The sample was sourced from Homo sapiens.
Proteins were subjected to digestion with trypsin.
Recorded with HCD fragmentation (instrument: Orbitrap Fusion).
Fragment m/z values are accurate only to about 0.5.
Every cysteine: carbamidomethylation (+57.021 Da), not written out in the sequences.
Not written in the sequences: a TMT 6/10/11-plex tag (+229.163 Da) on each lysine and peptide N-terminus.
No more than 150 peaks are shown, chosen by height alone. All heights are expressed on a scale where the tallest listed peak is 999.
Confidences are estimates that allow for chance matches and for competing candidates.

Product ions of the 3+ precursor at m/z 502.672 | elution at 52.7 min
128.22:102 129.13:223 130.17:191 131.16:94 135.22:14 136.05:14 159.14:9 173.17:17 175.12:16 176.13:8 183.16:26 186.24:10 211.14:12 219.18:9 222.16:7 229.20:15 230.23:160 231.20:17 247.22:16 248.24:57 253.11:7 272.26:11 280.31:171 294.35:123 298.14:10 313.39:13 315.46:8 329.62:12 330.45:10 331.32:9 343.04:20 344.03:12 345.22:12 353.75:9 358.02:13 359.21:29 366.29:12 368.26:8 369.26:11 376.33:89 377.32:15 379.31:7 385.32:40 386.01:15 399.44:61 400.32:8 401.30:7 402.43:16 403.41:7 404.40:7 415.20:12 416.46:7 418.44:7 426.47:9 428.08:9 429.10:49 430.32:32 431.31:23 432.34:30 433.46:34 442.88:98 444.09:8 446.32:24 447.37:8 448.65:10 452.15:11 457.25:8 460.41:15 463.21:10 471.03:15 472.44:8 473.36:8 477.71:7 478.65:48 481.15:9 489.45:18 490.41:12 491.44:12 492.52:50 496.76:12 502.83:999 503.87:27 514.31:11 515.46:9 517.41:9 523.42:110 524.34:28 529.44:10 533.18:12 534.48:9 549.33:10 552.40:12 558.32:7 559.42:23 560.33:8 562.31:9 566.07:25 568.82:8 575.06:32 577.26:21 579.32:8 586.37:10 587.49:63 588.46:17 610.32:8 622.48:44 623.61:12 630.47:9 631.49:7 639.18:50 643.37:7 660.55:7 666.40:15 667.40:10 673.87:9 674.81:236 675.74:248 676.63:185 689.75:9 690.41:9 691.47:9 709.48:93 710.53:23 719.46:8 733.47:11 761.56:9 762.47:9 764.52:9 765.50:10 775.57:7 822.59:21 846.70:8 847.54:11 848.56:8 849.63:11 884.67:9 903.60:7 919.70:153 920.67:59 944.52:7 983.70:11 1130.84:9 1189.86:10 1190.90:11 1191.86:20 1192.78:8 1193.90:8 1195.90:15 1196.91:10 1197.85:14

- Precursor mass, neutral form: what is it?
  1504.994 Da, which is the difference m/z − 1.00728 multiplied by 3.

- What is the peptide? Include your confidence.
  1. KPLSVFK (near certain, 99%)

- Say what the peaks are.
  294.35 -> b1++, 343.04 -> b2++, 359.21 -> y1-NH3, 376.33 -> y1, 377.32 -> y1 M+1, 399.44 -> b3++, 442.88 -> b4++, 492.52 -> b5++, 523.42 -> y2, 524.34 -> y2 M+1, 559.42 -> a1, 566.07 -> b6++, 587.49 -> b1, 588.46 -> b1 M+1, 622.48 -> y3, 623.61 -> y3 M+1, 709.48 -> y4, 710.53 -> y4 M+1, 822.59 -> y5, 884.67 -> b4, 919.70 -> y6, 920.67 -> y6 M+1, 983.70 -> b5, 1130.84 -> b6

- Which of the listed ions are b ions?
  b1, b2, b3, b4, b5 and b6.

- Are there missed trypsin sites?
  Zero.